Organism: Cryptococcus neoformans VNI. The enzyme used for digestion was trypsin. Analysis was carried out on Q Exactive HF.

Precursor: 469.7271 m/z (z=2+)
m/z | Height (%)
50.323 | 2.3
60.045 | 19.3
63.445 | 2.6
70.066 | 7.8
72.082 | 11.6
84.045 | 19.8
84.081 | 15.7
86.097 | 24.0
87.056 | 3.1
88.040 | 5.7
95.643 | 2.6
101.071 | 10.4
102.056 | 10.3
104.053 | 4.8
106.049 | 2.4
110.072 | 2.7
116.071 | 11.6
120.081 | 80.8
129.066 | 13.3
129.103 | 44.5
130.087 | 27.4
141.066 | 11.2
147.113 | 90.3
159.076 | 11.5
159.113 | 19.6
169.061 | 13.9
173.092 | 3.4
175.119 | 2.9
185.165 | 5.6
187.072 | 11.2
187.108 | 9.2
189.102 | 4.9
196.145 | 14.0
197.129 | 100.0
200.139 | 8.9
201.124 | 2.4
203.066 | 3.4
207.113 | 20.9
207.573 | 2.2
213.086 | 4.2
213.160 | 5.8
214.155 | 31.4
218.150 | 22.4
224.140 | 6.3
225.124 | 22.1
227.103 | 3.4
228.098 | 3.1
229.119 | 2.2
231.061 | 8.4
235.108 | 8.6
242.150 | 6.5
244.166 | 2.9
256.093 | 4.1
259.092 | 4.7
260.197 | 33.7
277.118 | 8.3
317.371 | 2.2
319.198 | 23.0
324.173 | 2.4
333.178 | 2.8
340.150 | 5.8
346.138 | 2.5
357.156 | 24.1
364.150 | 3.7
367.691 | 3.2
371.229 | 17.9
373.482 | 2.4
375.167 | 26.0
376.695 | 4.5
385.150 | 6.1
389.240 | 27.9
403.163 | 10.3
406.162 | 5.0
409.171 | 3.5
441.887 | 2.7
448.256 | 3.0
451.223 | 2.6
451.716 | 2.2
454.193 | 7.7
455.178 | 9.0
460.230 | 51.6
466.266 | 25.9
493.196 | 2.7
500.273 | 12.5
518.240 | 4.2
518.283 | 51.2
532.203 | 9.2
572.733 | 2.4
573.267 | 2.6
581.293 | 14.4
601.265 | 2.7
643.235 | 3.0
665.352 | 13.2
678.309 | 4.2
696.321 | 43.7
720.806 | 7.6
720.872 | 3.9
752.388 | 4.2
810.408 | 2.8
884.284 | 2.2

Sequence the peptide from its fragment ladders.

Precursor m/z 469.7271 at 2+ works out to 937.440 Da neutral mass.

y ladder from the C-terminus, baseline water + proton = 19.018:
y1 147.113: +128.095 = K
y2 260.197: +113.084 = L/I
y3 389.240: +129.043 = E
y4 518.283: +129.043 = E
y5 665.352: +147.069 = F
y6 752.388: +87.036 = S
MH+ - last y ion: 186.06 = a gap, perhaps A + D, or E + G

That gives {186.06}SFEELK; these steps do not settle the rest. Each L may be isoleucine.

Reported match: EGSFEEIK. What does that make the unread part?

- EG: calculated 186.064, observed 186.06
The peptide's calculated mass is 937.439 Da.

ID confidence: very high
Annotated peaks:
60.045,imm(S)
84.045,imm(E-H2O)
84.081,imm(K-NH3)
86.097,imm(L/I)
102.056,a1
120.081,imm(F)
129.103,y1-H2O
130.087,y1-NH3
147.113,y1
159.076,a2
169.061,b2-H2O
187.072,b2
256.093,b3-H2O
260.197,y2
324.173,y5-H2O++
333.178,y5++
346.138,internal SFE-H2O
364.150,internal SFE
367.691,y6-H2O++
371.229,y3-H2O
376.695,y6++
389.240,y3
403.163,b4-H2O
406.162,internal FEE
493.196,internal SFEE
500.273,y4-H2O
518.283,y4
532.203,b5-H2O
665.352,y5
752.388,y6
Probable co-eluting peptide: QIDDFTAK, charge 2, m/z 469.24; its peaks: y2 218.150, b2 242.150, y3 319.198, y4 466.266, y5 581.293, y6 696.321